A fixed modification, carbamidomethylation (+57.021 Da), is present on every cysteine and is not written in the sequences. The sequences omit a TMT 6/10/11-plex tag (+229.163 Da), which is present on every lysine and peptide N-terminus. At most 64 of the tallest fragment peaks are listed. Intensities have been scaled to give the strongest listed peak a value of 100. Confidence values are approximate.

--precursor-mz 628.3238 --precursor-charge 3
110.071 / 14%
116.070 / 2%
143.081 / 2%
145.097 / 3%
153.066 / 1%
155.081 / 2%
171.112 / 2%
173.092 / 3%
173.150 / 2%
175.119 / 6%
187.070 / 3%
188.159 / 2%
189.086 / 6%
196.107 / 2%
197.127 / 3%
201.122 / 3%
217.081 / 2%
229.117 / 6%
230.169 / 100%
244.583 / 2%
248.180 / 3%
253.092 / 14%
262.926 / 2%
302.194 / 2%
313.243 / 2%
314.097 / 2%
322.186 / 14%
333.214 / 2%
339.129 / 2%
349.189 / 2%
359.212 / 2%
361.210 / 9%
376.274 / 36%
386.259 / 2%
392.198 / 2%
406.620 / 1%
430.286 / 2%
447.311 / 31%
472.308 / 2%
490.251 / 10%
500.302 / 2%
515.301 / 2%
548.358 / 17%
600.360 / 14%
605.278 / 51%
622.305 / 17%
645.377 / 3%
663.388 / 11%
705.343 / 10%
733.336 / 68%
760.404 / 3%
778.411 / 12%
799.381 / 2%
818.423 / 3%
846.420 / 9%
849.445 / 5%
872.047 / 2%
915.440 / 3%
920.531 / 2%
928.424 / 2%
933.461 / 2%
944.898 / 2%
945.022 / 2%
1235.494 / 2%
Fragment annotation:
376.27 → y1
447.31 → y2
548.36 → y3
663.39 → y4
778.41 → y5
849.45 → y6
361.21 → b1
490.25 → b2
605.28 → b3
733.34 → b4
846.42 → b5
430.29 → y2-NH3
645.38 → y4-H2O
760.40 → y5-H2O
915.44 → b6-H2O
333.21 → a1
705.34 → a4
818.42 → a5
145.10 → internal TA-CO
155.08 → internal TA-H2O
173.09 → internal TA
187.07 → internal AD
189.09 → internal ST
201.12 → internal IS
217.08 → internal DT
230.17 → cleaved tag
Rank 1: MEDQISTADDTAK (90%)
PTMs: only the fixed ones | Elemental formula: C72[13C]8H133N17[15N]2O30S | Calculated mass: 1881.9396 Da | Matched intensity: 74% | Cleavages seen: 11 of 12 | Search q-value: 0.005 | From protein: Uncharacterized protein (CHLRE_09g400923v5, A0A2K3DF11) | Residues: 906-918 | Taxon: Chlamydomonas reinhardtii | Observed mass: 1881.950 Da | Order not shown by the fragments: S6-T7

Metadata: Origin (species): Chlamydomonas reinhardtii. Experimental condition: method: TMT 6-plex, Q Exactive Plus. The protein sample was treated with trypsin for digestion. Note that fragmentation was by HCD.